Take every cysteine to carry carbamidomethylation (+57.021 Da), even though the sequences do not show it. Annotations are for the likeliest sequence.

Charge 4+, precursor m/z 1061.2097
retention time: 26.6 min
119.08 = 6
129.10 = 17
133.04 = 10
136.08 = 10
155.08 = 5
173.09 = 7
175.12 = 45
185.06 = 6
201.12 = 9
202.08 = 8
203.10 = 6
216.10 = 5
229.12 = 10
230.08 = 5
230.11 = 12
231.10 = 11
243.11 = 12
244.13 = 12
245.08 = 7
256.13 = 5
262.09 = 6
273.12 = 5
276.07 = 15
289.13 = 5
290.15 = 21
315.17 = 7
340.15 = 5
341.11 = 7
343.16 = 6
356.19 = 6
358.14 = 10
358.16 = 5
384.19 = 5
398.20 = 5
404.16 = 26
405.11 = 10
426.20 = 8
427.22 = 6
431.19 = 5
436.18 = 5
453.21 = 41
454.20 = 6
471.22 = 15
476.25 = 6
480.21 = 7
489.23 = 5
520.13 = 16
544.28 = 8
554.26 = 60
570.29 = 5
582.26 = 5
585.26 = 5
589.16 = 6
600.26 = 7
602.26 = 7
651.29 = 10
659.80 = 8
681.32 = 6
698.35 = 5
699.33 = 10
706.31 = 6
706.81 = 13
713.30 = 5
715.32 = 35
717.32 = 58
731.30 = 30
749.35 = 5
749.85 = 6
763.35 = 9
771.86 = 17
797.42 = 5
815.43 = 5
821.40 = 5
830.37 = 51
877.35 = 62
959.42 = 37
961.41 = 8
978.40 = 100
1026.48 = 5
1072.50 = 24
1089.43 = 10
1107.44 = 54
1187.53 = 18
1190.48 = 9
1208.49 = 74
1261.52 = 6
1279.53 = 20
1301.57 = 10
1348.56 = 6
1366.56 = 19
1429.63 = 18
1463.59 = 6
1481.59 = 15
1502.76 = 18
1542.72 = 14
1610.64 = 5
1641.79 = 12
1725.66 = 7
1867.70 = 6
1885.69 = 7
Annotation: y7 978.40, y9 1208.49, y6 877.35, y4 554.26, y5 717.32, y8 1107.44, b7 830.37, y1 175.12, y3 453.21, b8 959.42, b12++ 715.32, b6 731.30, b3 404.16, b9 1072.50, y2 290.15, y10 1279.53, y11 1366.56, b12 1429.63, b10 1187.53, b13++ 771.86, internal CDED 520.13, y12 1481.59, internal LDNQ 471.22, internal CD 276.07, b13 1542.72, b12-NH3++ 706.81, internal NQ 243.11, b14 1641.79, internal TQ 230.11, internal TE 231.10, internal EV 229.12, immonium Y 136.08, b11 1301.57, b11++ 651.29, internal CDE 405.11, immonium C(cam) 133.04, y8-H2O 1089.43, internal DNQ 358.14, b13-NH3++ 763.35, y9-H2O 1190.48, internal VT 201.12, internal SN 202.08, internal SNI 315.17, y15 1885.69, b5 602.26, internal TA 173.09, b8++ 480.21, y14 1725.66, internal DE 245.08, y11-H2O 1348.56, internal TE-CO 203.10, b12-H2O++ 706.31, y10-H2O 1261.52, internal NQI 356.19, y12-H2O 1463.59, internal TC 262.09, internal LDN 343.16, internal PTEV 427.22, internal DN 230.08, y3-NH3 436.18, internal TA-H2O 155.08, internal TQSN 431.19, b2 289.13, internal EVE-H2O 340.15, y13 1610.64, internal EVE 358.16, b10-H2O++ 585.26, b6-H2O 713.30, internal QS 216.10, y2-NH3 273.12, b14++ 821.40
Shortlist: {"KCDPTEVELDNQIVTATQSNICDEDSATETCYTYDR": "very strong"}
Modifications: only the fixed ones
Elemental formula: C172H269N47O72S3
Intensity explained: 86%
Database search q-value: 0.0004
Protein: Immunoglobulin J chain (JCHAIN, P01591)
Residues: 93-128
Organism: Homo sapiens
Order not fixed by the main ion series: K1-C2, P4-T5, T15-I21

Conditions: The sample was obtained from Homo sapiens. Sample conditions: material: sputum. The peptides come from proteins digested with trypsin. These spectra were measured on Q Exactive HF.